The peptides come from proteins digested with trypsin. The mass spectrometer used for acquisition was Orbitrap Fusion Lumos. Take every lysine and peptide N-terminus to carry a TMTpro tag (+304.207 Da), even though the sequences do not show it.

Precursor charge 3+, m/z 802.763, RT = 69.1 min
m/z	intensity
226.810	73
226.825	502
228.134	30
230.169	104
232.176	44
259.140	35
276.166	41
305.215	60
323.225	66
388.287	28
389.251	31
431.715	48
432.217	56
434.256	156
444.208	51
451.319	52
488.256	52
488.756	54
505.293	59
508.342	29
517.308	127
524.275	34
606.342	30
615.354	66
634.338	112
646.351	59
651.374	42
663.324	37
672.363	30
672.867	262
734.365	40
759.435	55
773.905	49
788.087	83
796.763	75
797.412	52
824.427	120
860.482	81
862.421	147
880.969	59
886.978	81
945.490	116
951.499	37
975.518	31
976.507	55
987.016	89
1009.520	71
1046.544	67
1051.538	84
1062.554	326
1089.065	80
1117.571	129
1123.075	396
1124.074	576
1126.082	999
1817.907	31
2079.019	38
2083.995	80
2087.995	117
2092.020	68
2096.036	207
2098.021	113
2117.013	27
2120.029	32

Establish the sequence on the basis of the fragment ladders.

Neutral precursor mass: 2405.267 Da, from m/z 802.763 at charge 3+.

Stepping through the y ions from the C-terminus, beginning from water plus a proton (19.018):
y2 276.166: +257.148 = a gap consistent with R + T
y3 389.251: +113.085 = L/I
y4 517.308: +128.057 = Q
y5 646.351: +129.043 = E
y6 759.435: +113.084 = L/I
y7 860.482: +101.047 = T
y(n) 1062.554: +202.072 = a gap consistent with A + M, or C + V, or D + S
The last y ion falls 1343.72 short of MH+, which corresponds to an unresolved gap

b ladder as read from the N-terminus, with a proton (1.007) as the base:
b1 434.256: +433.249 = E with the terminal +304.21
b2 505.293: +71.037 = A
b3 634.338: +129.045 = E

From b 634.338, y 1062.554 and the neutral mass: 710.39 = an unresolved gap

Reading, N- to C-terminus: EAE<710.39><202.072>TLEQL<257.148> (unresolved stretches are given as masses). I and L are not distinguished.

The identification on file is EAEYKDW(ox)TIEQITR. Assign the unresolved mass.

710.39 = YK(tmtpro)D (calculated 710.392)
202.072 = W(ox) (calculated 202.074)
257.148 = TR (calculated 257.149)
Total: 2405.272 Da calculated, 2405.267 Da from the precursor.

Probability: 90%
Peaks accounted for: 259.140 = y2-NH3; 276.166 = y2; 305.215 = tag ion; 389.251 = y3; 434.256 = b1; 505.293 = b2; 517.308 = y4; 606.342 = a3; 615.354 = b5++; 634.338 = b3; 646.351 = y5; 672.867 = b6++; 759.435 = y6; 773.905 = b7++; 796.763 = precursor-H2O+++; 824.427 = b8++; 860.482 = y7; 880.969 = b9++; 886.978 = y11++; 945.490 = b10++; 951.499 = y12++; 987.016 = y13++; 1009.520 = b11++; 1062.554 = y8